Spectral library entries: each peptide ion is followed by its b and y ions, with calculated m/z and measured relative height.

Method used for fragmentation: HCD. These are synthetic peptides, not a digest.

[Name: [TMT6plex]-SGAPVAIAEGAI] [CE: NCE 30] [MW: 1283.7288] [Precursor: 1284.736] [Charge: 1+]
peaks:
> (317.202 9) [b1]
> (374.224 10) [b2]
> (445.261 73) [b3]
> (460.240 1) [y5]
> (542.314 10) [b4]
> (573.324 1) [y6]
> (641.382 59) [b5]
> (712.419 100) [b6]
> (825.503 82) [b7]
> (840.483 8) [y9]
> (896.540 42) [b8]
> (1025.583 40) [b9]
> (1082.604 18) [b10]
> (1153.641 22) [b11]

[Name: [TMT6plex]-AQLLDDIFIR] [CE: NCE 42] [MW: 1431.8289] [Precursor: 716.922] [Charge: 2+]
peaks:
> (175.119 83) [y1]
> (288.203 11) [y2]
> (301.207 43) [b1]
> (429.266 57) [b2]
> (435.271 12) [y3]
> (542.350 44) [b3]
> (548.355 100) [y4]
> (655.434 12) [b4]
> (663.382 50) [y5]
> (770.461 23) [b5]
> (778.409 6) [y6]
> (885.488 88) [b6]
> (891.493 8) [y7]
> (998.572 16) [b7]
> (1004.578 7) [y8]
> (1132.636 4) [y9]
> (1145.640 5) [b8]

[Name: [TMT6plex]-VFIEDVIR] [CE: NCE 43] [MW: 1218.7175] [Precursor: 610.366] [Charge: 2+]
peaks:
> (175.119 100) [y1]
> (288.203 11) [y2]
> (329.239 47) [b1]
> (387.271 81) [y3]
> (476.307 34) [b2]
> (502.298 16) [y4]
> (589.391 16) [b3]
> (631.341 4) [y5]
> (718.434 10) [b4]
> (744.425 5) [y6]
> (833.461 59) [b5]
> (891.493 13) [y7]
> (932.529 7) [b6]

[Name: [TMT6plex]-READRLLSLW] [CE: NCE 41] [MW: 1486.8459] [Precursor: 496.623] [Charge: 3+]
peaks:
> (193.639 16) [b1²⁺]
> (205.097 100) [y1]
> (258.161 16) [b2²⁺]
> (293.679 6) [b3²⁺]
> (318.181 14) [y2]
> (351.193 80) [b4²⁺]
> (386.271 18) [b1]
> (429.243 62) [b5²⁺]
> (485.785 26) [b6²⁺]
> (515.314 6) [b2]
> (542.327 54) [b7²⁺]
> (585.843 60) [b8²⁺]
> (586.351 42) [b3]
> (642.385 16) [b9²⁺]
> (701.378 76) [b4]
> (787.482 22) [y6]
> (973.547 8) [y8]

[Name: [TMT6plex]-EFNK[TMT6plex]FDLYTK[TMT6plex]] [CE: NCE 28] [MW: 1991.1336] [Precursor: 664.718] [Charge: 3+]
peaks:
> (359.213 5) [b1]
> (376.276 4) [y1]
> (477.323 7) [y2]
> (489.295 6) [b4²⁺]
> (562.829 5) [b5²⁺]
> (620.342 100) [b6²⁺]
> (640.387 8) [y3]
> (676.884 11) [b7²⁺]
> (686.916 2) [y7²⁺]
> (743.937 3) [y8²⁺]
> (753.471 32) [y4]
> (758.416 8) [b8²⁺]
> (808.940 2) [b9²⁺]
> (817.471 7) [y9²⁺]
> (868.498 3) [y5]
> (1015.566 2) [y6]

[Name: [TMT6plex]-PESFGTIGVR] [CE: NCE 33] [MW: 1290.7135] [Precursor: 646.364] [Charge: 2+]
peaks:
> (175.119 100) [y1]
> (331.209 7) [y3]
> (444.293 6) [y4]
> (456.266 45) [b2]
> (543.298 13) [b3]
> (545.341 5) [y5]
> (602.362 13) [y6]
> (690.366 15) [b4]
> (747.387 13) [b5]
> (749.430 13) [y7]
> (836.462 40) [y8]
> (848.435 43) [b6]
> (961.519 19) [b7]
> (965.505 16) [y9]
> (1018.541 35) [b8]
> (1117.609 30) [b9]

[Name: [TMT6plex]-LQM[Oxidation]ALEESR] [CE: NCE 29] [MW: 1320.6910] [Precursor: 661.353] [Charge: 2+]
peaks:
> (175.119 14) [y1]
> (262.151 100) [y2]
> (343.254 26) [b1]
> (391.194 25) [y3]
> (471.313 12) [b2]
> (520.236 3) [y4]
> (618.348 6) [b3]
> (633.320 4) [y5]
> (689.385 10) [b4]
> (704.357 8) [y6]
> (802.469 13) [b5]
> (851.393 6) [y7]
> (931.512 19) [b6]
> (979.451 17) [y8]
> (1060.555 50) [b7]
> (1147.587 8) [b8]

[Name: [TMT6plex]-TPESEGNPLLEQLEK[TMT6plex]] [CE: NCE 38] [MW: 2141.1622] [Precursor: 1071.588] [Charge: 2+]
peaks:
> (331.218 100) [b1]
> (376.276 71) [y1]
> (505.318 34) [y2]
> (557.313 22) [b3]
> (599.866 2) [y8²⁺]
> (618.402 29) [y3]
> (644.345 10) [b4]
> (746.461 27) [y4]
> (773.388 15) [b5]
> (830.409 13) [b6]
> (875.504 25) [y5]
> (906.483 2) [y14²⁺]
> (944.452 46) [b7]
> (988.588 20) [y6]
> (1041.505 6) [b8]
> (1101.672 4) [y7]
> (1154.589 12) [b9]
> (1198.724 32) [y8]
> (1267.673 6) [b10]
> (1312.767 3) [y9]
> (1369.789 8) [y10]
> (1396.716 7) [b11]
> (1498.831 2) [y11]
> (1524.774 3) [b12]
> (1585.864 3) [y12]
> (1811.959 5) [y14]

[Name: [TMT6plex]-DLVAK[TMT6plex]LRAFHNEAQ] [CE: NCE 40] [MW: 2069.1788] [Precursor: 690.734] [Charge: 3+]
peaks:
> (147.076 100) [y1]
> (218.114 26) [y2]
> (345.197 75) [b1]
> (458.281 35) [b2]
> (493.326 26) [b5²⁺]
> (549.868 12) [b6²⁺]
> (557.350 29) [b3]
> (627.919 17) [b7²⁺]
> (628.387 18) [b4]
> (736.971 20) [b9²⁺]
> (805.501 22) [b10²⁺]
> (862.522 26) [b11²⁺]
> (863.502 15) [y13²⁺]
> (927.044 17) [b12²⁺]

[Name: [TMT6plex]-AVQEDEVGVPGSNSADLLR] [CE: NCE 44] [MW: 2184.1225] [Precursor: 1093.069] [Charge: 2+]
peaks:
> (175.119 61) [y1]
> (288.203 9) [y2]
> (301.207 100) [b1]
> (400.276 46) [b2]
> (401.287 62) [y3]
> (516.314 5) [y4]
> (528.334 26) [b3]
> (587.351 4) [y5]
> (657.377 15) [b4]
> (674.383 6) [y6]
> (772.404 55) [b5]
> (788.426 3) [y7]
> (875.458 2) [y8]
> (901.446 35) [b6]
> (932.480 3) [y9]
> (1000.515 10) [b7]
> (1029.532 16) [y10]
> (1057.536 20) [b8]
> (1128.601 4) [y11]
> (1156.605 3) [b9]
> (1185.622 5) [y12]
> (1284.691 4) [y13]
> (1413.733 5) [y14]
> (1528.760 1) [y15]